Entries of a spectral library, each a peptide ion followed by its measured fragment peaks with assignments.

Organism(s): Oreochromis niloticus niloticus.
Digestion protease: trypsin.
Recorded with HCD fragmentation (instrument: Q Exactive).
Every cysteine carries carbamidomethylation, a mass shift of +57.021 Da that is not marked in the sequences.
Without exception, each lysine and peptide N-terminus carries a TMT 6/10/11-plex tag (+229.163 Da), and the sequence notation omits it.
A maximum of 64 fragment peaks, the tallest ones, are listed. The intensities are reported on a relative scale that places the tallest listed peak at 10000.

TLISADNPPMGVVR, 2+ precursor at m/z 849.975
110.072[462]
112.087[504] "immonium R-17"
116.071[378]
136.076[596]
142.098[404]
158.093[606] "y1-17"
173.150[1143]
175.119[5292] "y1"
175.157[1116]
186.153[592]
188.160[792]
229.167[384]
230.171[7406] "tag ion"
248.181[561]
257.161[861] "y2-17"
274.188[545] "y2"
286.123[418] "int(PMG)"
287.192[1068]
303.224[2186] "a1"
313.208[478]
331.219[6536] "b1"
376.276[604]
383.175[931] "int(PPMG)"
385.192[386] "int(PMGV)"
400.277[472]
416.308[1599] "a2"
426.292[806] "b2-18"
430.277[676] "y4"
444.303[6568] "b2"
454.250[993]
482.244[1019] "int(PPMGV)"
521.293[546]
529.393[1156] "a3"
557.388[4472] "b3"
581.312[486] "int(PPMGVV)"
598.341[382]
633.373[462]
644.421[1924] "b4"
647.392[456]
658.374[703] "y6"
695.394[596]
697.446[393] "b5-18"
715.459[818] "b5"
738.400[2190] "y7-17"
755.425[5533] "y7"
830.484[5958] "b6"
840.971[1176] "p-18^2"
841.469[1504] "p-17^2"
852.444[1279] "y8-17"
869.468[10000] "y8"
927.504[651] "b7-17"
936.466[610]
944.527[3867] "b7"
984.494[991] "y9"
1055.530[1239] "y10"
1142.566[3923] "y11"
1255.649[2076] "y12"
1368.734[1664] "y13"
1469.779[1118]
1524.801[415]
1526.819[453]
1540.812[721]
1541.820[2838]
1543.825[3215]
Estimated probability: 99%

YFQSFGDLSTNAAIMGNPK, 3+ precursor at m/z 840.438
101.071[1290] "immonium Q"
102.055[648]
104.053[1532] "immonium M"
110.071[4341]
120.081[10000] "immonium F"
132.081[812]
133.043[1998]
136.076[3330] "immonium Y"
155.081[1018]
159.092[4343]
169.134[641]
171.076[785]
173.150[638]
175.119[1106]
183.149[814]
186.088[774] "int(NA)"
198.088[612] "int(QS-18)"
216.098[947] "int(QS)"
230.170[9341] "tag ion"
248.181[4414]
277.163[812]
287.134[842] "int(TNA)"
310.702[676]
343.255[858]
359.229[1677]
374.168[678] "int(STNA)"
376.275[8223] "y1"
393.233[819] "b1"
433.298[858]
447.314[626]
473.329[7788] "y2"
477.284[725]
493.753[592]
512.805[1004]
523.344[3630]
528.266[1042]
562.340[618]
586.375[754]
587.372[1162] "y3"
594.382[1732]
607.345[703]
620.398[1460]
644.392[3279] "y4"
655.434[761]
668.360[1090] "b3"
678.380[1193]
717.449[2394]
755.391[1544] "b4"
774.473[1976]
775.427[2900] "y5"
777.449[1083]
780.881[2700]
788.433[668]
813.465[820]
888.514[779] "y6"
902.456[1086] "b5"
903.449[1221]
904.464[637]
986.497[627]
1004.510[1160]
1074.508[3123] "b7"
1187.588[1312] "b8"
1274.617[723] "b9"
1304.592[634]
Estimated probability: 99%